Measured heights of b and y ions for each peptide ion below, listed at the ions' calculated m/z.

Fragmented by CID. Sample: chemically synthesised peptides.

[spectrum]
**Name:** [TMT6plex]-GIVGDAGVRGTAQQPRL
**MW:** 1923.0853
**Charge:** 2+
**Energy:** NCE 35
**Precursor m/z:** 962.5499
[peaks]
287.192[20] (b1)
385.256[50] (y3)
400.276[110] (b2)
499.344[80] (b3)
513.314[40] (y4)
556.366[70] (b4)
563.328[20] (y10^2)
606.849[20] (b11^2)
627.357[999] (y12^2)
641.373[40] (y5)
642.367[20] (b12^2)
671.393[979] (b5)
684.871[30] (y13^2)
706.396[40] (b13^2)
712.410[80] (y6)
713.381[60] (y14^2)
742.430[70] (b6)
762.916[30] (y15^2)
770.426[130] (b14^2)
799.451[90] (b7)
813.458[70] (y7)
818.952[50] (b15^2)
870.479[220] (y8)
897.003[609] (b16^2)
898.520[689] (b8)
1026.580[30] (y9)
1054.621[80] (b9)
1111.642[20] (b10)
1182.670[20] (y11)
1212.690[30] (b11)
1253.707[619] (y12)
1283.727[20] (b12)
1368.734[10] (y13)
1411.786[40] (b13)
1539.844[60] (b14)

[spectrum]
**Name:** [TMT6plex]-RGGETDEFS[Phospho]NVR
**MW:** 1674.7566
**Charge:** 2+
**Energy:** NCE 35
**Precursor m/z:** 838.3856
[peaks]
274.187[30] (y2)
386.271[120] (b1)
388.230[100] (y3)
423.219[20] (b6^2)
443.293[40] (b2)
473.687[230] (y7^2)
487.741[50] (b7^2)
500.314[30] (b3)
524.211[30] (y8^2)
555.229[80] (y4)
561.275[30] (b8^2)
588.732[40] (y9^2)
617.243[70] (y10^2)
629.357[200] (b4)
644.774[60] (b9^2)
645.754[30] (y11^2)
702.297[120] (y5)
730.405[60] (b5)
751.330[290] (b11^2)
831.340[70] (y6)
845.431[999] (b6)
946.367[30] (y7)
974.474[140] (b7)
1047.414[150] (y8)
1121.542[80] (b8)
1176.457[20] (y9)
1233.478[40] (y10)
1290.500[80] (y11)
1402.584[30] (b10)
1501.652[190] (b11)

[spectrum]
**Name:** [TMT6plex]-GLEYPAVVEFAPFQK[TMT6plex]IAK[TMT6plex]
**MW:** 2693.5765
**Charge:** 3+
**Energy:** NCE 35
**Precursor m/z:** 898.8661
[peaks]
287.192[40] (b1)
376.276[190] (y1)
400.276[110] (b2)
447.313[180] (y2)
459.331[50] (y4^2)
523.360[70] (y5^2)
529.318[639] (b3)
560.397[180] (y3)
596.895[90] (y6^2)
645.421[889] (y7^2)
680.939[380] (y8^2)
692.382[759] (b4)
754.474[450] (y9^2)
789.434[70] (b5)
818.995[230] (y10^2)
860.472[599] (b6)
868.529[340] (y11^2)
917.655[220] (y4)
953.582[60] (y13^2)
959.540[619] (b7)
1002.108[869] (y14^2)
1045.713[100] (y5)
1058.608[240] (b8)
1068.101[420] (b15^2)
1083.640[400] (y15^2)
1124.643[270] (b16^2)
1148.161[130] (y16^2)
1160.161[160] (b17^2)
1187.651[310] (b9)
1192.782[90] (y6)
1204.703[80] (y17^2)
1289.835[999] (y7)
1334.719[170] (b10)
1360.872[200] (y8)
1405.756[330] (b11)
1507.940[110] (y9)
1636.983[60] (y10)
1736.051[40] (y11)

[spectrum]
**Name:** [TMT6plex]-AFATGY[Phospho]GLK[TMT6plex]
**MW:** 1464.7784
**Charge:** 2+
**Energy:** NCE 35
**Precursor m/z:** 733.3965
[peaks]
301.207[440] (b1)
376.276[999] (y1)
395.209[10] (y4^2)
423.720[20] (y5^2)
448.276[639] (b2)
474.244[70] (y6^2)
489.360[190] (y2)
509.762[30] (y7^2)
519.313[559] (b3)
546.381[300] (y3)
583.296[70] (y8^2)
620.361[639] (b4)
677.382[220] (b5)
789.411[140] (y4)
846.432[629] (y5)
920.412[180] (b6)
947.480[639] (y6)
977.433[140] (b7)
1018.517[470] (y7)
1090.517[500] (b8)
1165.586[290] (y8)

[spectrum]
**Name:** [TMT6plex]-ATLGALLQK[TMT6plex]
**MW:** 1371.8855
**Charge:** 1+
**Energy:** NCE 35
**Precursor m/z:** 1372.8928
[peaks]
402.255[50] (b2)
504.334[230] (y2)
515.339[130] (b3)
572.361[340] (b4)
617.418[350] (y3)
643.398[729] (b5)
730.502[270] (y4)
756.482[999] (b6)
801.540[140] (y5)
858.561[529] (y6)
869.566[839] (b7)
971.645[300] (y7)
997.624[919] (b8)
1072.693[659] (y8)

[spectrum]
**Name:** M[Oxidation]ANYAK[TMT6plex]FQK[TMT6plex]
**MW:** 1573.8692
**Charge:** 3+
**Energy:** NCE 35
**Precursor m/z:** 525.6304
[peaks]
219.080[80] (b2)
252.671[20] (y2^2)
326.205[20] (y3^2)
333.123[60] (b3)
376.276[300] (y1)
462.744[170] (b6^2)
496.186[170] (b4)
504.334[999] (y2)
536.278[80] (b7^2)
540.352[330] (y5^2)
567.223[60] (b5)
600.308[170] (b8^2)
621.884[619] (y6^2)
651.403[300] (y3)
678.906[549] (y7^2)
714.424[70] (y8^2)

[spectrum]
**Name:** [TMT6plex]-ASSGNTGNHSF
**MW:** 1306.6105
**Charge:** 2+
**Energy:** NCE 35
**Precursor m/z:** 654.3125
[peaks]
253.118[20] (y2)
301.207[30] (b1)
388.239[20] (b2)
390.177[90] (y3)
475.271[30] (b3)
504.220[20] (y4)
528.257[629] (b9^2)
532.293[40] (b4)
561.242[50] (y5)
571.773[999] (b10^2)
646.336[300] (b5)
662.289[20] (y6)
747.383[90] (b6)
804.405[80] (b7)
918.448[509] (b8)
920.386[30] (y9)
1007.418[20] (y10)
1055.507[20] (b9)

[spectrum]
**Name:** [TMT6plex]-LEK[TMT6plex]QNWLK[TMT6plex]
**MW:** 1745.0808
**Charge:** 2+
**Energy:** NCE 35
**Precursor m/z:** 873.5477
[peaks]
343.254[170] (b1)
376.276[659] (y1)
459.274[10] (y5^2)
472.297[260] (b2)
489.360[240] (y2)
536.332[180] (b5^2)
629.371[360] (b6^2)
637.903[340] (y6^2)
675.439[260] (y3)
685.913[250] (b7^2)
702.424[300] (y7^2)
789.482[350] (y4)
829.555[999] (b3)
917.541[130] (y5)
957.613[190] (b4)
1071.656[410] (b5)
1257.736[300] (b6)
1274.798[350] (y6)
1370.820[529] (b7)
1403.841[240] (y7)

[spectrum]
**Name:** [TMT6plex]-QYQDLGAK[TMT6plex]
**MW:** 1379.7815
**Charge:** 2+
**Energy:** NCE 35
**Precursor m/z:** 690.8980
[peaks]
358.229[170] (b1)
376.276[180] (y1)
447.313[80] (y2)
504.334[210] (y3)
521.292[130] (b2)
617.418[999] (y4)
649.351[120] (b3)
732.445[150] (y5)
764.378[939] (b4)
860.504[110] (y6)
877.462[140] (b5)
934.483[80] (b6)
1005.520[120] (b7)
1023.567[380] (y7)

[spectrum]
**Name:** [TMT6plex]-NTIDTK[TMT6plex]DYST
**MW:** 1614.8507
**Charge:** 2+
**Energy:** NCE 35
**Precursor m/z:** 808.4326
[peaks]
344.213[70] (b1)
445.261[80] (b2)
529.764[90] (y7^2)
558.345[110] (b3)
566.342[110] (b6^2)
586.306[10] (y8^2)
623.856[999] (b7^2)
636.830[60] (y9^2)
673.372[669] (b4)
705.387[340] (b8^2)
748.904[420] (b9^2)
774.419[40] (b5)
842.446[50] (y5)
943.493[599] (y6)
1058.520[130] (y7)
1171.604[70] (y8)
1246.704[10] (b7)
1272.652[100] (y9)

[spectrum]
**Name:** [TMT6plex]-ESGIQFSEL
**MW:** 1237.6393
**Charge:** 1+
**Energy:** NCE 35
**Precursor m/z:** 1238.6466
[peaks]
359.213[40] (b1)
446.245[80] (b2)
503.266[180] (b3)
616.350[340] (b4)
744.409[679] (b5)
880.441[30] (y8)
891.477[589] (b6)
978.509[400] (b7)
1107.552[999] (b8)